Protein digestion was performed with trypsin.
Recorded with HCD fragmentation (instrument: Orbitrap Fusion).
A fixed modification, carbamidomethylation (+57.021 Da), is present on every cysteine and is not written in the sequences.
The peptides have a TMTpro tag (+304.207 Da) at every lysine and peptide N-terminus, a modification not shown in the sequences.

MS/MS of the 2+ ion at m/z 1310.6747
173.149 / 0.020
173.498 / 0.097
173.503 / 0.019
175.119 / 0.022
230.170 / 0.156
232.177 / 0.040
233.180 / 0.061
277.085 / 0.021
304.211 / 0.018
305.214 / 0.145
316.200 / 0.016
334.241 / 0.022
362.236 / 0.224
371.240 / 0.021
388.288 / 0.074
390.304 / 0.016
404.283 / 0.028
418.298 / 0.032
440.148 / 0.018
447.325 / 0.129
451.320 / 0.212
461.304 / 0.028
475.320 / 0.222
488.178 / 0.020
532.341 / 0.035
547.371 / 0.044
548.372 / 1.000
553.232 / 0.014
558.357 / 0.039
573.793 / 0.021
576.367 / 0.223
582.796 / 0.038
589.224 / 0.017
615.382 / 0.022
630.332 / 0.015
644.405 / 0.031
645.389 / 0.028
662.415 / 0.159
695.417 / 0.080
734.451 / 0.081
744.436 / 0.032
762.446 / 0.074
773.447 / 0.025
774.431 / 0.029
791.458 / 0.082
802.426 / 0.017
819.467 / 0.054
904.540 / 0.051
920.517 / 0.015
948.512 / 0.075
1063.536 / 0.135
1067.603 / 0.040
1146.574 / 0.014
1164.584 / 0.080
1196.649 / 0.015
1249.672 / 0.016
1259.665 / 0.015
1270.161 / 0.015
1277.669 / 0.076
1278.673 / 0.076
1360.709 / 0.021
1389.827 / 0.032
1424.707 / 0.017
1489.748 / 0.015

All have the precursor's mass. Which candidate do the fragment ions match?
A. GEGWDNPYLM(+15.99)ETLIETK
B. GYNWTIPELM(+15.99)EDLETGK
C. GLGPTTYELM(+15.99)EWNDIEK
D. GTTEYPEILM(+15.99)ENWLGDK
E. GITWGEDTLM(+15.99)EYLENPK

The answer is E, GITWGEDTLM(+15.99)EYLENPK.

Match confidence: very strong
Fragment annotation: 451.320 [y1]; 548.372 [y2]; 662.415 [y3]; 791.458 [y4]; 904.540 [y5]; 1067.603 [y6]; 1196.649 [y7]; 362.236 [b1]; 475.320 [b2]; 576.367 [b3]; 762.446 [b4]; 819.467 [b5]; 948.512 [b6]; 1063.536 [b7]; 1164.584 [b8]; 1277.669 [b9]; 1424.707 [b10]; 644.405 [y3-H2O]; 645.389 [y3-NH3]; 773.447 [y4-H2O]; 774.431 [y4-NH3]; 558.357 [b3-H2O]; 744.436 [b4-H2O]; 1146.574 [b8-H2O]; 1259.665 [b9-H2O]; 1360.709 [b10-CH4SO]; 1489.748 [b11-CH4SO]; 334.241 [a1]; 447.325 [a2]; 734.451 [a4]; 920.517 [a6]; 1249.672 [a9]; 1278.673 [prec-CH4SO^2]; 277.085 [internal M(+15.99)E]; 440.148 [internal M(+15.99)EY]; 488.178 [internal WGED]; 553.232 [internal LM(+15.99)EY]; 305.214 [intact tag]